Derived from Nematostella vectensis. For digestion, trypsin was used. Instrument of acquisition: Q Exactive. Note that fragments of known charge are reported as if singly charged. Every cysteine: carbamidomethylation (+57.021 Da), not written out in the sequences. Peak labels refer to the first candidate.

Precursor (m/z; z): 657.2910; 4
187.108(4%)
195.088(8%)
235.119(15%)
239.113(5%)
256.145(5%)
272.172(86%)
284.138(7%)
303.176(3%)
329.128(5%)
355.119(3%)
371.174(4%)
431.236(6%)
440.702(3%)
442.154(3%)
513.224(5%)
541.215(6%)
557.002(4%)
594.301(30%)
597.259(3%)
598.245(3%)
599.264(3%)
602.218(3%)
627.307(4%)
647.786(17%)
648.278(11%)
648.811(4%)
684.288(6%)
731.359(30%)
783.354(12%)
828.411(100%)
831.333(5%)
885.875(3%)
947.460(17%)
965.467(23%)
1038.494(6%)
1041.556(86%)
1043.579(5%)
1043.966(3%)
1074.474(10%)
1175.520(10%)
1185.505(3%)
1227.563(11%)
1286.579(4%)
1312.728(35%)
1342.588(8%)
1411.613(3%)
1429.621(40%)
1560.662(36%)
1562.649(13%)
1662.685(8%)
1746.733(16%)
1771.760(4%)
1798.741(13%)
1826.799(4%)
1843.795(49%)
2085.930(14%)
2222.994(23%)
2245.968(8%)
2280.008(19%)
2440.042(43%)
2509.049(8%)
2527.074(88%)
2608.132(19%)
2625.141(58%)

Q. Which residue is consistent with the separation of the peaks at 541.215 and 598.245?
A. Between the peaks lies a gap of 57.030, matching glycine (G), for which the residue mass is 57.021.

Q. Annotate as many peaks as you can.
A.
mz,ion
303.176,y(3) +AGR
431.236,y(4) +Q
594.301,y(5) +Y
731.359,y(6) +H
828.411,y(7) +P
965.467,y(8) +H
1227.563,y(10) +FD
1342.588,y(11) +D
1429.621,y(12) +S
1560.662,y(13) +M
1746.733,y(14) +W
1843.795,y(15) +P
2085.930,y(18) +GGK
2222.994,y(19) +H
2280.008,y(20) +G
2440.042,y(21) +C
2527.074,y(22) +S
187.108,b(2) +VS
541.215,b(5) +CGH
598.245,b(6) +G
783.354,b(8) +GK
440.702,b(9)^2 +P
599.264,b(11)^2 +WM
1798.741,b(16)
1411.613,y(12)-H2O
2509.049,y(22)-H2O
329.128,b(3)-H2O
513.224,a(5)
195.088,GH internal
235.119,HP internal
256.145,PW-CO internal
284.138,PW internal
355.119,CGH internal

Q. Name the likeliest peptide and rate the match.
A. VSCGHGGKPWMSDFDHPHYQAGR
Chance of being right: 99%

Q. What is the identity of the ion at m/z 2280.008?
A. The peak at m/z 2280.008 belongs to y(20), i.e. the last 20 residues (GHGGKPWMSDFDHPHYQAGR), charge 1+.

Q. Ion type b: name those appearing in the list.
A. b2, b5, b6, b8, b9, b11 and b16.